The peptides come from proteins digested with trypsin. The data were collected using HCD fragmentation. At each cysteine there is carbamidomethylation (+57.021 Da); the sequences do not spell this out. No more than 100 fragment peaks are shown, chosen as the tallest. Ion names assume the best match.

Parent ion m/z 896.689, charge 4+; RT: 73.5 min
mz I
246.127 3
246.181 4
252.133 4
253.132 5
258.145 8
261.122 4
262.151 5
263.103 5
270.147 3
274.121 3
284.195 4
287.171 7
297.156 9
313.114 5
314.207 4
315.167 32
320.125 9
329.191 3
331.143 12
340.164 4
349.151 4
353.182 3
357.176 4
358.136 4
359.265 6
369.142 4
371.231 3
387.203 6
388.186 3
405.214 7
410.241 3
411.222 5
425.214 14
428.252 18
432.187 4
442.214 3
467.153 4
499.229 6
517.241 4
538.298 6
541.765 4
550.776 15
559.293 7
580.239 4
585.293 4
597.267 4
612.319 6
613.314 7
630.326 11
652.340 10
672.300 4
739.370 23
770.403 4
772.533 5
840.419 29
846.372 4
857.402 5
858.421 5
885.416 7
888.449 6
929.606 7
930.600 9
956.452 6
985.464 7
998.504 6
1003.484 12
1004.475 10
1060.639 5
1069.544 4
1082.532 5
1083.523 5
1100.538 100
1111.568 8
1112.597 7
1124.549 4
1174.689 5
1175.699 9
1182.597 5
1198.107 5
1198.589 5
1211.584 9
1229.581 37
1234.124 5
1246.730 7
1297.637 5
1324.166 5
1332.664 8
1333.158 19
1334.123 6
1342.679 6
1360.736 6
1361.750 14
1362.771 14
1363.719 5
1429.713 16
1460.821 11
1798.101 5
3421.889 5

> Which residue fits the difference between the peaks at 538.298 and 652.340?
The two peaks differ by 114.042; this matches asparagine (N), residue mass 114.043.

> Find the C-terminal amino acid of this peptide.
Residue: arginine (R).

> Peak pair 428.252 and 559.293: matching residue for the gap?
The gap amounts to 131.041; the matching residue is methionine (M) at residue mass 131.040.

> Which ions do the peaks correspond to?
262.15 = y2 | 425.21 = y3 | 538.30 = y4 | 652.34 = y5 | 739.37 = y6 | 840.42 = y7 | 1003.48 = y8 | 1100.54 = y9 | 550.78 = y9++ | 1229.58 = y10 | 1342.68 = y11 | 1429.71 = y12 | 315.17 = b3 | 428.25 = b4 | 559.29 = b5 | 630.33 = b6 | 858.42 = b8 | 985.46 = y8-H2O | 1082.53 = y9-H2O | 1083.52 = y9-NH3 | 541.77 = y9-H2O++ | 1211.58 = y10-H2O | 885.42 = y15-NH3++ | 297.16 = b3-H2O | 410.24 = b4-H2O | 411.22 = b4-NH3 | 612.32 = b6-H2O | 1297.64 = b13-H2O | 287.17 = a3 | 252.13 = PTA-H2O internal | 261.12 = PY internal | 270.15 = PTA internal | 284.20 = ILG internal | 314.21 = SLL internal | 357.18 = PTAS internal | 358.14 = NNE internal | 388.19 = STAQ internal

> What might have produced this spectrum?
NSLLMAPMPTASTAQILGNNESIEPYTSNIYSR (confidence 99%)
Probably mixed in: GCIVDANMSALSLVIVK [z=2] - 246.18 = y2 | 331.14 = b3 | 359.27 = y3 | 929.61 = y9 | 1060.64 = y10 | 1174.69 = y11